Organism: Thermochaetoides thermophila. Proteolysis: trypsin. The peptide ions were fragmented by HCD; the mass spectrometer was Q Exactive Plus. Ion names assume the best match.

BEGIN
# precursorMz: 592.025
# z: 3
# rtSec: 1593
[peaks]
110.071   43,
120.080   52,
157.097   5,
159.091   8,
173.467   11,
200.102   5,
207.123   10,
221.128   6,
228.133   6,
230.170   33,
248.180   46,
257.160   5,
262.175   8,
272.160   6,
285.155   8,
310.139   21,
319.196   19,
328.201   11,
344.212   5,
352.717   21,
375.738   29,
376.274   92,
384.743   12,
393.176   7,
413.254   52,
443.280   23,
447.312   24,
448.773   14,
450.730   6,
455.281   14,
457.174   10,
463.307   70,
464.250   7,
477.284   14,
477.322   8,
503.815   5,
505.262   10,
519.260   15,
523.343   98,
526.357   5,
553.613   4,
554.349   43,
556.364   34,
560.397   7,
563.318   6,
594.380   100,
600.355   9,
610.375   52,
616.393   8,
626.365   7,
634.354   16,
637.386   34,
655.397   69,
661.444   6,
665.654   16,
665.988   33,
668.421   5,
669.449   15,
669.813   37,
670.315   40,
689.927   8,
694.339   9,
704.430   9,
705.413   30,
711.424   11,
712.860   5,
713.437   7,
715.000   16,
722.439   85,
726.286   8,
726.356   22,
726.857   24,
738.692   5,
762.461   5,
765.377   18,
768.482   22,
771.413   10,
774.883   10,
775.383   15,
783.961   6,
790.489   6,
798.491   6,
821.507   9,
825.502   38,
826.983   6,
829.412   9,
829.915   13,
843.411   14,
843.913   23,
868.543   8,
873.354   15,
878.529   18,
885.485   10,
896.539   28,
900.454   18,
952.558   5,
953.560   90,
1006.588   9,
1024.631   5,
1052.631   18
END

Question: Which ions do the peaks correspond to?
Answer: 120.080 (imm(F)) | 157.097 (int(GV)) | 200.102 (int(QA)) | 228.133 (int(VQ)) | 230.170 (whole tag) | 262.175 (y2²⁺) | 272.160 (int(AVT)) | 285.155 (int(GVQ)) | 376.274 (y1) | 455.281 (b3) | 523.343 (y2) | 526.357 (a4) | 554.349 (b4) | 594.380 (y3) | 637.386 (b5-H2O) | 655.397 (b5) | 704.430 (y4-H2O) | 705.413 (y4-NH3) | 722.439 (y4) | 768.482 (b6) | 821.507 (y5) | 825.502 (b7) | 868.543 (a8) | 878.529 (y6) | 896.539 (b8) | 953.560 (b9) | 1006.588 (y8) | 1024.631 (a10) | 1052.631 (b10)

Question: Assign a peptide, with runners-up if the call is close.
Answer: (+229.16)-GPAVTLGAGVQAFK(+229.16)
Chance of being right: 99%
Other candidates: none close

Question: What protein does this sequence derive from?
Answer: FAD-binding PCMH-type domain-containing protein (CTHT_0069200, G0SH96, Chaetomium thermophilum), residues 216 to 229.